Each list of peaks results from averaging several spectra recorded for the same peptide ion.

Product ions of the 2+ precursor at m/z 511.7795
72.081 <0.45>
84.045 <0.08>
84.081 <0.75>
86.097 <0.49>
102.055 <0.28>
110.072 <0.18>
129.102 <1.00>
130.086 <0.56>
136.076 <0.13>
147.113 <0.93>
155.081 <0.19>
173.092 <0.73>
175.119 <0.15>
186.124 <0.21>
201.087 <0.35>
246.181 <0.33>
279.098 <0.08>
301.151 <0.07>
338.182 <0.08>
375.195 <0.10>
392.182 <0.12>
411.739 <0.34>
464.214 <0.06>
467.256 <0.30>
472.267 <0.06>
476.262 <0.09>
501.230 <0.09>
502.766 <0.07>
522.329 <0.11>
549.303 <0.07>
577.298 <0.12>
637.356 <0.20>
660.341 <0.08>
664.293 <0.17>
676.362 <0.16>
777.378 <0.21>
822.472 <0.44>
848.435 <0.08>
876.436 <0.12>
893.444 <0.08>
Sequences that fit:
1) AEGKDYIVK (confidence 99%)
Explained intensity: 85%
Order not fixed by the main ion series: G3-K4
Peak assignments:
- 72.081: imm. V
- 84.045: imm. E-H2O
- 84.081: imm. K-NH3
- 86.097: imm. L/I
- 102.055: imm. E
- 129.102: y1-H2O
- 130.086: y1-NH3
- 136.076: imm. Y
- 147.113: y1
- 173.092: a2
- 186.124: internal GK
- 201.087: b2
- 246.181: y2
- 279.098: internal DY
- 301.151: internal GKD
- 392.182: internal DYI
- 411.739: y7 2+
- 464.214: internal GKDY
- 467.256: y8-H2O 2+
- 476.262: y8 2+
- 501.230: b5
- 522.329: y4
- 637.356: y5
- 664.293: b6
- 777.378: b7
- 822.472: y7

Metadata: The sample is from Escherichia coli. The peptide ions were fragmented by HCD.